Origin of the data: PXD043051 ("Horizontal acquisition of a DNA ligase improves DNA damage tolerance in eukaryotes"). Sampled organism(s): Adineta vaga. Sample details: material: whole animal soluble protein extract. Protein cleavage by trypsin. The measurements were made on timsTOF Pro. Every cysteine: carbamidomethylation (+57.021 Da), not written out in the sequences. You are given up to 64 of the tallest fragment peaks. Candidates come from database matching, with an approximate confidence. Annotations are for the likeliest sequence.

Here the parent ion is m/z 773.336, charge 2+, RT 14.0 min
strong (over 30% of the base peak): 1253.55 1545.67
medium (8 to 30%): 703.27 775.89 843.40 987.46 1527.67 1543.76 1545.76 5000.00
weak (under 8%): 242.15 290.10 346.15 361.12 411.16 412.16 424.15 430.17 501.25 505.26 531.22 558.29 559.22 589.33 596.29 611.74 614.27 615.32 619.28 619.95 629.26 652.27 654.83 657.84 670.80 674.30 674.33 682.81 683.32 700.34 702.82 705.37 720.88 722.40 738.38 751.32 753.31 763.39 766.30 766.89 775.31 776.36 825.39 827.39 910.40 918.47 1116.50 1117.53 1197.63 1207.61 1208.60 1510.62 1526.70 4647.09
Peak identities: 411.16 [int HEGS], 430.17 [b(3)], 703.27 [b(6)], 825.39 [y(7)-H2O], 843.40 [y(7)], 987.46 [y(9)], 1116.50 [y(10)], 1253.55 [y(11)], 1545.67 [parent]
Best candidate: YEHEGSPYYSSAR
Probability correct: 0.90
Modified residues: none
Calculated monoisotopic mass: 1544.6532 Da
Matched intensity: 47%
Cleavages seen: 4 of 12
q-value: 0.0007
Observed mass: 1544.657 Da
Stretches of unproven order: Y1-E2, G5-S6, P7-R13